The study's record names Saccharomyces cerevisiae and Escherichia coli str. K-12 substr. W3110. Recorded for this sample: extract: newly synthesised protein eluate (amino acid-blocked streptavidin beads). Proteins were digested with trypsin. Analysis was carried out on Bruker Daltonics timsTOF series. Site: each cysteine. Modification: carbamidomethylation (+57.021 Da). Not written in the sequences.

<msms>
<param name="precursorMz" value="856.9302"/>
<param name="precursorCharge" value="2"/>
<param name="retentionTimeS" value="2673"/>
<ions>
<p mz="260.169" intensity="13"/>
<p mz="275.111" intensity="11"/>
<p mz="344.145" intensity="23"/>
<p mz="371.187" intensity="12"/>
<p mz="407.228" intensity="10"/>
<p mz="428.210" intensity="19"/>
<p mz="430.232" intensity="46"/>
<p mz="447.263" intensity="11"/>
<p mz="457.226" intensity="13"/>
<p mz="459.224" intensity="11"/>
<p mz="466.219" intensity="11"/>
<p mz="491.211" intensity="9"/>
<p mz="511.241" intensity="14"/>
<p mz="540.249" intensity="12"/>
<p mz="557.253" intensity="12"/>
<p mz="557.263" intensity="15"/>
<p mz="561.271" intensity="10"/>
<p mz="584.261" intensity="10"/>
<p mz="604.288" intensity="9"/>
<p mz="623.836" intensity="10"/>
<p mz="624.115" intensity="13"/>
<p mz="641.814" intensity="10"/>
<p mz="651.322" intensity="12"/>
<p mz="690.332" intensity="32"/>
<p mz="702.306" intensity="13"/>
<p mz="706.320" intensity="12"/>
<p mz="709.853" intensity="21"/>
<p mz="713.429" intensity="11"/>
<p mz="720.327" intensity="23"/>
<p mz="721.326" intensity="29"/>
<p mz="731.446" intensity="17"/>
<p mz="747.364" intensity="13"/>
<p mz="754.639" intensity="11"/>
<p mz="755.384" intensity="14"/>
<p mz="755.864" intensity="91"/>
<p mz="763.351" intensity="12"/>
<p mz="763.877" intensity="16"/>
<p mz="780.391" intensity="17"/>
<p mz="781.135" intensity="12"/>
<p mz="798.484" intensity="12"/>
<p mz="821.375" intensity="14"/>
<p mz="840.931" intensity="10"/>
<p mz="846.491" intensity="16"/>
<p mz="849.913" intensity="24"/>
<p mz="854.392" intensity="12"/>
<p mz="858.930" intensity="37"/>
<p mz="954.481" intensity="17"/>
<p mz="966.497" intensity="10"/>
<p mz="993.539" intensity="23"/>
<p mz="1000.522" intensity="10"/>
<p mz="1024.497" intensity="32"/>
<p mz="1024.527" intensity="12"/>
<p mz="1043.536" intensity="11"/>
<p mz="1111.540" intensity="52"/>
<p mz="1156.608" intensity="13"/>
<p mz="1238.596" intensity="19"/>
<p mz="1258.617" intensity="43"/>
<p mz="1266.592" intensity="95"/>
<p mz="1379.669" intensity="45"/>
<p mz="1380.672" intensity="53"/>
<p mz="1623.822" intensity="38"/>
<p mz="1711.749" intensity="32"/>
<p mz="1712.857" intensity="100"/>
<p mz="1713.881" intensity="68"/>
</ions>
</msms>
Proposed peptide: IGEQEYFDKGVLMIA - 99%
Modifications: none
Chemical formula: C78H121N17O24S
Error: -1.9 ppm
Bonds covered: 10 of 14
Measured neutral mass: 1711.846 Da
Termini: one end was not made by the enzyme
Order not fixed by the main ion series: I1-Q4, K9-G10
Peaks accounted for: prec (1712.857); b11 (1266.592); b13 2+ (755.864); b12 isotope (1380.672); b12 (1379.669); b14 (1623.822); b6 (720.327); y9 (993.539); a11 (1238.596); b4 (428.210); y7 (731.446); y8 (846.491); b6-H2O (702.306); b13-NH3 2+ (747.364); y10 (1156.608); b5 (557.253); y13-NH3 2+ (763.351); y4 (447.263); b10 2+ (584.261)